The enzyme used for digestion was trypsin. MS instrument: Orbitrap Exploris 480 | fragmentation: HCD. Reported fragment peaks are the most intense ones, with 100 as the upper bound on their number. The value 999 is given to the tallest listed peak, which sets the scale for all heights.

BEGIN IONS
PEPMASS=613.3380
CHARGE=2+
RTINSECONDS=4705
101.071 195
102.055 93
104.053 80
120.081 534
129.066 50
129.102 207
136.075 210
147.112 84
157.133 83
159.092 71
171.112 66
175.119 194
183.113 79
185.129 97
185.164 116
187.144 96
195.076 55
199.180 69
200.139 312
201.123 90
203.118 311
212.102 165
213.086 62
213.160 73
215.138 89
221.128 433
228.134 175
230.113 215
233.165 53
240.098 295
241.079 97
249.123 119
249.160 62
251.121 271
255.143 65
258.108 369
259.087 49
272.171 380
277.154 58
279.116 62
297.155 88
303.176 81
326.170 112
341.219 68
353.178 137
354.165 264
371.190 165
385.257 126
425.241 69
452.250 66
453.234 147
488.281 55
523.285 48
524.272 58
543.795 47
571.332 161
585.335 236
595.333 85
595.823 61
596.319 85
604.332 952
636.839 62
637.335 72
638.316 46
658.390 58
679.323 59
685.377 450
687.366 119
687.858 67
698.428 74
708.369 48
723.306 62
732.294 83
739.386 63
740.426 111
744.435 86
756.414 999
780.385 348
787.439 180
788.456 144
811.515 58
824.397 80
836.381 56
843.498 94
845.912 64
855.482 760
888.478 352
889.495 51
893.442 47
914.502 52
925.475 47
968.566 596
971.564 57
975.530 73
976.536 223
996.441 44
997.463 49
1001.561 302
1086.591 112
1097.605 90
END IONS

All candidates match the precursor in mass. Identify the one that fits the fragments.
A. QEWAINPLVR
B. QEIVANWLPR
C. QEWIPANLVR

B, namely QEIVANWLPR. The b and y ion matches total 4 for A, 11 for B and 4 for C.

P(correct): 99%
Peak assignments: 101.071 a1; 102.055 immonium E; 159.092 immonium W; 171.112 internal-VA; 175.119 y1; 185.164 internal-IV-CO; 213.160 internal-IV; 230.113 a2; 240.098 b2-H2O; 241.079 b2-NH3; 255.143 y2-NH3; 258.108 b2; 272.171 y2; 353.178 b3-H2O; 354.165 b3-NH3; 371.190 b3; 385.257 y3; 452.250 b4-H2O; 453.234 b4-NH3; 523.285 b5-H2O; 524.272 b5-NH3; 571.332 y4; 604.332 parent-H2O^2; 637.335 b6-H2O; 638.316 b6-NH3; 685.377 y5; 739.386 y6-NH3; 756.414 y6; 824.397 b7-NH3; 855.482 y7; 968.566 y8; 1097.605 y9
Probably co-isolated: FMGETWDQVQKEIAR/3 at m/z 613.29, with 279.116 b2; 488.281 y4; 744.435 y6; 843.498 y7; 971.564 y8; 1086.591 y9